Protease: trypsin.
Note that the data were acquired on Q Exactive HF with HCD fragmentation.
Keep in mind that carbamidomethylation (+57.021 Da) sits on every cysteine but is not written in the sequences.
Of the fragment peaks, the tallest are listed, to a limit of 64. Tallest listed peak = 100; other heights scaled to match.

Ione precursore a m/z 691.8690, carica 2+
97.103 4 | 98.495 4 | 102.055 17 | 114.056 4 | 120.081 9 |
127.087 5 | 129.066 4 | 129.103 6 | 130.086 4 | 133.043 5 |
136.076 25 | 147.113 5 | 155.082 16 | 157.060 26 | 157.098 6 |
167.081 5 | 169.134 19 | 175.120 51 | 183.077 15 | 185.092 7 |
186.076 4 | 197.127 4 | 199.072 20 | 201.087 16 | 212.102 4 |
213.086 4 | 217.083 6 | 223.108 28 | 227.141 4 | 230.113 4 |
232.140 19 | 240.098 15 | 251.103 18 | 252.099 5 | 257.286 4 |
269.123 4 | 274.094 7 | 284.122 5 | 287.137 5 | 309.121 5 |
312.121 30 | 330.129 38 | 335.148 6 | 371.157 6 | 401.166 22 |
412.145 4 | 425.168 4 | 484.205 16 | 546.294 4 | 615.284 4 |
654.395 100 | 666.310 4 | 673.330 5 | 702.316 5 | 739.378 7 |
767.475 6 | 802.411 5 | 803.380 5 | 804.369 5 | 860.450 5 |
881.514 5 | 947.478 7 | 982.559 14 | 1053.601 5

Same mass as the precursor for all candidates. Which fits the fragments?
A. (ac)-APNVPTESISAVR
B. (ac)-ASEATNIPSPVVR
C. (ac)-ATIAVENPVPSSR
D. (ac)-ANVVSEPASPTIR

Result: B, (ac)-ASEATNIPSPVVR.

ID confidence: almost certain, 99%
Interpreted peaks: E immonium (102.055), b1 (114.056), int(PS-CO) (157.098), int(PS-H2O) (167.081), int(PV-CO) (169.134), y1 (175.120), b2-H2O (183.077), int(PS) (185.092), int(PV) (197.127), int(SE-H2O) (199.072), b2 (201.087), int(SE) (217.083), int(ATN-H2O) (269.123), int(ATN) (287.137), b3-H2O (312.121), b3 (330.129), b4 (401.166), b5-H2O (484.205), y6 (654.395), y7 (767.475), y8 (881.514), y9 (982.559), y10 (1053.601)